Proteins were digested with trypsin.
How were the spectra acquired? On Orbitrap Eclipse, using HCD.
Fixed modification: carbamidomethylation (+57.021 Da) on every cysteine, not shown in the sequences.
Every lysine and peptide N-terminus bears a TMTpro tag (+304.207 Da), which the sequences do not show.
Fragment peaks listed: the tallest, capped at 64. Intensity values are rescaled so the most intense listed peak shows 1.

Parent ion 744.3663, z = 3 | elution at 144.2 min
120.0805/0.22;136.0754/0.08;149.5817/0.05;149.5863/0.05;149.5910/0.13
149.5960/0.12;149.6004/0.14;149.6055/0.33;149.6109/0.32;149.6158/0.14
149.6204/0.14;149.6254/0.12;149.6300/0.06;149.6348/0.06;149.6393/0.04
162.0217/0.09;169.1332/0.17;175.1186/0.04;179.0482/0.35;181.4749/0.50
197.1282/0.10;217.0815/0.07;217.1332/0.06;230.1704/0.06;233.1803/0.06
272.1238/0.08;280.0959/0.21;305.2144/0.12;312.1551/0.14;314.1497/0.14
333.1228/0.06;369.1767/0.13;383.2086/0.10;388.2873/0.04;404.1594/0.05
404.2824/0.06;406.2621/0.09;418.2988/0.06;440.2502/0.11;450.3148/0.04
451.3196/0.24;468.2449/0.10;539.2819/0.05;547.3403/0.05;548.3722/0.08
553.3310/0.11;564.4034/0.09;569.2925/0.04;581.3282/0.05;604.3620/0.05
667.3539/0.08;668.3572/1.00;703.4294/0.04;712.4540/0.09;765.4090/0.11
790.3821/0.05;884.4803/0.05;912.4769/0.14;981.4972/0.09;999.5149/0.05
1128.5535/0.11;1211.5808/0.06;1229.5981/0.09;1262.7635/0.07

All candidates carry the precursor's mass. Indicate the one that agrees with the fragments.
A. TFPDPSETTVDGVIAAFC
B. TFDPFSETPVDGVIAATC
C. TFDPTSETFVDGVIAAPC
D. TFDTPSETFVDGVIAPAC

Choose B, TFDPFSETPVDGVIAATC. Matched fragment ions of the b and y series: 4 for A, 10 for B, 5 for C and 4 for D.

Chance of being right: 99%
Peak labels: [(668.3572, "b3"), (179.0482, "y1"), (120.0805, "imm. F"), (280.0959, "y2"), (312.1551, "int. PVD"), (912.4769, "b5"), (369.1767, "int. PVDG"), (305.2144, "whole tag"), (553.3310, "b2"), (1128.5535, "b7"), (765.4090, "b4"), (468.2449, "int. PVDGV"), (981.4972, "b6-H2O"), (406.2621, "b1"), (1229.5981, "b8"), (272.1238, "int. VDG"), (1211.5808, "b8-H2O"), (333.1228, "y3-H2O"), (999.5149, "b6"), (884.4803, "a5"), (581.3282, "int. PVDGVI"), (404.1594, "y4-H2O")]